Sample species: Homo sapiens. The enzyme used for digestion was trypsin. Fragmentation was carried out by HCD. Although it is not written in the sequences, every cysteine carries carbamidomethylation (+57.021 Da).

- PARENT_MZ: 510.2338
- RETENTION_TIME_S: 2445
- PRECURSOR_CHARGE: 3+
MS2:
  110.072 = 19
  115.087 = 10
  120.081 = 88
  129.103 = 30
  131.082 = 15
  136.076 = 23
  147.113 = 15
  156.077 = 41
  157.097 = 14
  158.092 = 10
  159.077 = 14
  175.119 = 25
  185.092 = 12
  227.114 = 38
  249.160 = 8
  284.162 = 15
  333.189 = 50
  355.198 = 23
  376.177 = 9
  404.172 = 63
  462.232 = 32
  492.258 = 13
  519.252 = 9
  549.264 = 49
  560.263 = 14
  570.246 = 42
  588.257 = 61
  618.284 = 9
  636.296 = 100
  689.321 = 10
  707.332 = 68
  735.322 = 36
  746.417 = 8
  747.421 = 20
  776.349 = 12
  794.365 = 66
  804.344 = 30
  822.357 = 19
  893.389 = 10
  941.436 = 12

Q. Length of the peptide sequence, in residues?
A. It contains 14 residues.

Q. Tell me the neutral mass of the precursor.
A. 1527.680 Da, i.e. (m/z − 1.00728) × 3.

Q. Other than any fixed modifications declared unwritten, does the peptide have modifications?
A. No modification to report.

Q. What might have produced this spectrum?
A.
1. RSCPSFSASSEGTR, 0.99

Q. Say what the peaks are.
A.
| m/z | ion |
|---|---|
| 175.119 | y1 |
| 333.189 | y3 |
| 462.232 | y4 |
| 549.264 | y5 |
| 636.296 | y6 |
| 707.332 | y7 |
| 794.365 | y8 |
| 941.436 | y9 |
| 404.172 | b3 |
| 588.257 | b5 |
| 735.322 | b6 |
| 822.357 | b7 |
| 893.389 | b8 |
| 158.092 | y1-NH3 |
| 618.284 | y6-H2O |
| 689.321 | y7-H2O |
| 776.349 | y8-H2O |
| 227.114 | b2-NH3 |
| 570.246 | b5-H2O |
| 804.344 | b7-H2O |
| 376.177 | a3 |
| 560.263 | a5 |
| 131.082 | internal-SA-CO |
| 157.097 | internal-PS-CO |
| 159.077 | internal-SA |
| 185.092 | internal-PS |
| 120.081 | imm. F |

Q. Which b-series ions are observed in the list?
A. b3, b5, b6, b7 and b8.

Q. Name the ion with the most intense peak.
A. That peak, m/z 636.296, is y6: the last 6 residues (SSEGTR), charge 1+.

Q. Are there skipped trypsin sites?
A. Yes; the enzyme missed 1, after R1.